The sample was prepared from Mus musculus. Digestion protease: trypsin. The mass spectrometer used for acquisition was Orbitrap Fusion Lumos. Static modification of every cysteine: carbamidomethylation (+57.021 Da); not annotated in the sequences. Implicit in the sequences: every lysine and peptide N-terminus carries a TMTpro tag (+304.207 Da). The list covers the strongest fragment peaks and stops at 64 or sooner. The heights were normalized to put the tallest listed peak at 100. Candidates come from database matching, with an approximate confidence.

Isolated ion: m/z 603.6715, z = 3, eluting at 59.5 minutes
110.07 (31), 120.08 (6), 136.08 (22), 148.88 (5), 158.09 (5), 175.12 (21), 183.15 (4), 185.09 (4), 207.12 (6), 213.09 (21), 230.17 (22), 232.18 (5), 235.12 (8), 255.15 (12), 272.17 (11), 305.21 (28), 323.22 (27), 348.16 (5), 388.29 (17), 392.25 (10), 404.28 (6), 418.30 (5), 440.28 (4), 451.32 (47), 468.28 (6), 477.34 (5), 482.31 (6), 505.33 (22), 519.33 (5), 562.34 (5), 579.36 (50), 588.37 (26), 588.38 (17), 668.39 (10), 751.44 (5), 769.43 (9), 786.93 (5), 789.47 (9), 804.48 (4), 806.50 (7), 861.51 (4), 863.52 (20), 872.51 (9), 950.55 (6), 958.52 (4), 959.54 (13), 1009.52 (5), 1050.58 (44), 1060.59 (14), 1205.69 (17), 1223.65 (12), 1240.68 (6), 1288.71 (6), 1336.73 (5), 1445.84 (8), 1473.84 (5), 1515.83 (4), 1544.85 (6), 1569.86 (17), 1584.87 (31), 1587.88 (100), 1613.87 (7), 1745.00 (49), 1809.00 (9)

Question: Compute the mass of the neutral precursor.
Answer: It is 1807.993 Da, since (m/z − 1.00728) × 3 gives that value.

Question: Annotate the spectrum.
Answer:
m/z 175.12: y1
m/z 272.17: y2
m/z 482.31: y4
m/z 579.36: y5
m/z 806.50: y7
m/z 392.25: b1
m/z 505.33: b2
m/z 668.39: b3
m/z 769.43: b4
m/z 158.09: y1-NH3
m/z 255.15: y2-NH3
m/z 562.34: y5-NH3
m/z 789.47: y7-NH3
m/z 1240.68: y11-CH4SO
m/z 751.44: b4-H2O
m/z 1473.84: b11-CH4SO
m/z 477.34: a2
m/z 1809.00: precursor
m/z 136.08: imm Y
m/z 305.21: intact tag

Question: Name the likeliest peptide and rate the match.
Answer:
* SLYTSM[Oxidation]ARPPLPR	very strong, 99%

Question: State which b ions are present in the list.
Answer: b1, b2, b3 and b4.